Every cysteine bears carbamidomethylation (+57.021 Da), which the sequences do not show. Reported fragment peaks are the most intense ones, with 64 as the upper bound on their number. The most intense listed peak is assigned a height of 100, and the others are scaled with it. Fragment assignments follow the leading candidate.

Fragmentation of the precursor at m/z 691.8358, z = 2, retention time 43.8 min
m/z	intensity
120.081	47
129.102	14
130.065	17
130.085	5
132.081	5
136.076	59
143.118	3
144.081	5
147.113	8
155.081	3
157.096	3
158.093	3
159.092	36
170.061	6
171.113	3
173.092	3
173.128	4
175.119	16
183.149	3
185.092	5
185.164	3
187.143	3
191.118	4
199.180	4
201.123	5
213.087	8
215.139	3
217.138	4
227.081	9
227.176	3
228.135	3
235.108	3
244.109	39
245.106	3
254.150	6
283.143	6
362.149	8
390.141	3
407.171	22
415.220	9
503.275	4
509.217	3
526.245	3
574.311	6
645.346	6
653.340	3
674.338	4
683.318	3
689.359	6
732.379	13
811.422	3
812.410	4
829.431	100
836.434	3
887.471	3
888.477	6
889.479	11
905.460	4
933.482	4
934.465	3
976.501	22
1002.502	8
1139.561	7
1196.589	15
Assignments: 175.119 [y1], 503.275 [y4], 574.311 [y5], 645.346 [y6], 732.379 [y7], 829.431 [y8], 415.220 [y8++], 976.501 [y9], 1139.561 [y10], 1196.589 [y11], 244.109 [b2], 407.171 [b3], 158.093 [y1-NH3], 811.422 [y8-H2O], 812.410 [y8-NH3], 683.318 [precursor-NH3++], 157.096 [int. PS-CO], 185.092 [int. PS], 120.081 [imm. F], 136.076 [imm. Y], 159.092 [imm. W]
Proposed sequence: WGYFPSAAAAWR (99%)
Formula: C68H87N17O15 | Intensity explained: 66% | Bond coverage: 9 of 11 | Observed mass: 1381.657 Da

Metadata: Protease: trypsin. Data were collected with HCD fragmentation on Q Exactive HF.